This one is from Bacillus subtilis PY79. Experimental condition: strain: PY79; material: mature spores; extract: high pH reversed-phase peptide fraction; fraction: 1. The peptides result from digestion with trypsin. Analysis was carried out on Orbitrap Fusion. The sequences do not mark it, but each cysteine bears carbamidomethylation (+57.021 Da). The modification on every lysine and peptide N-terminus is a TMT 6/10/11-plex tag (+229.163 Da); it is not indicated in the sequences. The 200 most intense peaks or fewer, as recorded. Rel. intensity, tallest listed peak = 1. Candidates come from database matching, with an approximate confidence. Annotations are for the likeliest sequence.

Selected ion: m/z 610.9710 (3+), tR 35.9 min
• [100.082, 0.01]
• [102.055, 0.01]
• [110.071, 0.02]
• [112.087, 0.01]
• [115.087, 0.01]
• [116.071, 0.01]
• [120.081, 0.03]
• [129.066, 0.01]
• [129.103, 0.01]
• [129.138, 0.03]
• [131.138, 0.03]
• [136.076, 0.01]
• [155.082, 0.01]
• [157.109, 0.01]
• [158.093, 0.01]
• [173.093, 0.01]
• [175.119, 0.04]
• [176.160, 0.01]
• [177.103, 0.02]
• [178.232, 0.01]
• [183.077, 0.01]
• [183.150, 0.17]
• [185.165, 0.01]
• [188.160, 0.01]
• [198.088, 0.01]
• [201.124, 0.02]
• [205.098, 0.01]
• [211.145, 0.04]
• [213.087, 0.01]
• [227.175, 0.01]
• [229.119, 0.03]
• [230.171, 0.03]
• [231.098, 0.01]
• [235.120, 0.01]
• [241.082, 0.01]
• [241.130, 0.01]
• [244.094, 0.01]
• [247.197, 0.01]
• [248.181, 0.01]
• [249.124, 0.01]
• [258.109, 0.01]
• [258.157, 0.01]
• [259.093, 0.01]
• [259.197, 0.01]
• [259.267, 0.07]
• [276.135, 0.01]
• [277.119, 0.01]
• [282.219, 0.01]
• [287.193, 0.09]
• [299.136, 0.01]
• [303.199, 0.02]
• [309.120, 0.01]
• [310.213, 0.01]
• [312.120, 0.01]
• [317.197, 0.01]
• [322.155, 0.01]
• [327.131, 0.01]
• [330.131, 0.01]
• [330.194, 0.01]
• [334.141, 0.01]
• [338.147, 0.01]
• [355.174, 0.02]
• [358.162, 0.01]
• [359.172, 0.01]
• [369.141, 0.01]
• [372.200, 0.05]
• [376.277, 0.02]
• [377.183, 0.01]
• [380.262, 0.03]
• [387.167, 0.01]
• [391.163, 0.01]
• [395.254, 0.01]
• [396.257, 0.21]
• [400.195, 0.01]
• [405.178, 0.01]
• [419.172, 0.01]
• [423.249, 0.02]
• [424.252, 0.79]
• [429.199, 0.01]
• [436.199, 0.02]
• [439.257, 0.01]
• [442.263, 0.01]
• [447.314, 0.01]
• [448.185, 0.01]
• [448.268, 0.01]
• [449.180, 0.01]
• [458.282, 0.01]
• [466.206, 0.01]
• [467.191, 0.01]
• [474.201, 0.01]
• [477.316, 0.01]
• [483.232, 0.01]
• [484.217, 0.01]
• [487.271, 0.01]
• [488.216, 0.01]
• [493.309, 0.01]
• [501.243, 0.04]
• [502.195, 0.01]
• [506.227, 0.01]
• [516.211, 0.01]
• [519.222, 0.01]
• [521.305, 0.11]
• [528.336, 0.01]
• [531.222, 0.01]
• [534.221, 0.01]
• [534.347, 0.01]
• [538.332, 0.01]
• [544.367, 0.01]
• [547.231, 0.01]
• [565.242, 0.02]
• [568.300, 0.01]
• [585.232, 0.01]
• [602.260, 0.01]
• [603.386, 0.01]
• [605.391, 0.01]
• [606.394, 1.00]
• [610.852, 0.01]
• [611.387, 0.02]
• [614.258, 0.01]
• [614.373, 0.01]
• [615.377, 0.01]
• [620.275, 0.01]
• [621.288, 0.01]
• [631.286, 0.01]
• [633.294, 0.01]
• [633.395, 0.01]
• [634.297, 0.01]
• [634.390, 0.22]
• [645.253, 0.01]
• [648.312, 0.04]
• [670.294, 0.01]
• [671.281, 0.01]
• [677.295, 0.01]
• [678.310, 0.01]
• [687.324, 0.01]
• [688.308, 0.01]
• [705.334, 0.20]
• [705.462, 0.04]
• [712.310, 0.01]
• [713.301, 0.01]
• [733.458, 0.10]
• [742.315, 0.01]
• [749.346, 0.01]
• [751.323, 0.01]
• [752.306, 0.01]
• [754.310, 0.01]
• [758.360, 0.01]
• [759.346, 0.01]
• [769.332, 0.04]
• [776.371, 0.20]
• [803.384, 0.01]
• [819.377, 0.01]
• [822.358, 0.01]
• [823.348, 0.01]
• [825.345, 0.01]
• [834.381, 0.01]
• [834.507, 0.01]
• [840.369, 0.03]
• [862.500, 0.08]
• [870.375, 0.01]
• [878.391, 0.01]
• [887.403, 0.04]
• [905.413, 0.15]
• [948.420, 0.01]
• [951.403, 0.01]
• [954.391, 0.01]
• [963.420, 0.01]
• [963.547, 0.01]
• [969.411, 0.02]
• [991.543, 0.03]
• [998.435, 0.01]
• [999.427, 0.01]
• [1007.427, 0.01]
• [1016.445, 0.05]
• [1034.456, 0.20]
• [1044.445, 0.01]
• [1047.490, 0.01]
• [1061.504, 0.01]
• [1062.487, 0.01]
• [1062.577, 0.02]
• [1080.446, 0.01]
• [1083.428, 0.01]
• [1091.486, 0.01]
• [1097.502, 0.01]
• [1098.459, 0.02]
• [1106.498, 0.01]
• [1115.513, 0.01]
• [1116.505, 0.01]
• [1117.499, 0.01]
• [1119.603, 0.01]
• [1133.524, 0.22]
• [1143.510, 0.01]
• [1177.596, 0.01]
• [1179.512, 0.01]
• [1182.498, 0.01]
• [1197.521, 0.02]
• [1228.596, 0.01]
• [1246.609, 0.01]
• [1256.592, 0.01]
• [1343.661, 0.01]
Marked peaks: 175.12 = y1, 322.16 = y2, 436.20 = y3, 565.24 = y4, 712.31 = y5, 769.33 = y6, 840.37 = y7, 969.41 = y8, 1098.46 = y9, 1197.52 = y10, 287.19 = b1, 424.25 = b2, 521.31 = b3, 634.39 = b4, 733.46 = b5, 862.50 = b6, 991.54 = b7, 1062.58 = b8, 1119.60 = b9, 157.11 = y1-H2O, 158.09 = y1-NH3, 258.16 = y2-CH4SO, 372.20 = y3-CH4SO, 419.17 = y3-NH3, 501.24 = y4-CH4SO, 547.23 = y4-H2O, 648.31 = y5-CH4SO, 705.33 = y6-CH4SO, 751.32 = y6-H2O, 752.31 = y6-NH3, 776.37 = y7-CH4SO, 822.36 = y7-H2O, 823.35 = y7-NH3, 905.41 = y8-CH4SO, 951.40 = y8-H2O, 1034.46 = y9-CH4SO, 1080.45 = y9-H2O, 1133.52 = y10-CH4SO, 1179.51 = y10-H2O, 1246.61 = y11-CH4SO, 1343.66 = y12-CH4SO, 487.27 = b7-H2O++, 259.20 = a1, 396.26 = a2, 493.31 = a3, 606.39 = a4, 705.46 = a5, 834.51 = a6, 963.55 = a7, 129.07 = internal-AG, 177.10 = internal-GF-CO, 183.15 = internal-PI-CO, 201.12 = internal-VE-CO, 205.10 = internal-GF, 211.15 = internal-PI, 229.12 = internal-VE, 231.10 = internal-EE-CO, 235.12 = internal-HP, 241.08 = internal-EE-H2O, 244.09 = internal-EN, 249.12 = internal-FE-CO, 258.11 = internal-EAG, 259.09 = internal-EE, 276.14 = internal-AGF, 277.12 = internal-FE, 310.21 = internal-PIV, 312.12 = internal-EEA-H2O, 330.13 = internal-EEA, 334.14 = internal-GFE, 358.16 = internal-VEE, 391.16 = internal-FEN, 405.18 = internal-EAGF, 429.20 = internal-VEEA, 439.26 = internal-PIVE, 448.19 = internal-GFEN, 568.30 = internal-PIVEE, 102.06 = imm(E), 110.07 = imm(H), 112.09 = imm(R-NH3), 120.08 = imm(F), 230.17 = whole tag, 129.14 = tag reporter, 131.14 = tag reporter
Possible peptides:
1) GHPIVEEAGFENM(ox)R (secure, 99%)
Explained intensity: 87%
Cleavages seen: 13 of 13
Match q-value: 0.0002
Protein's organism: Bacillus subtilis
Observed mass: 1829.891 Da
Order not fixed by the main ion series: none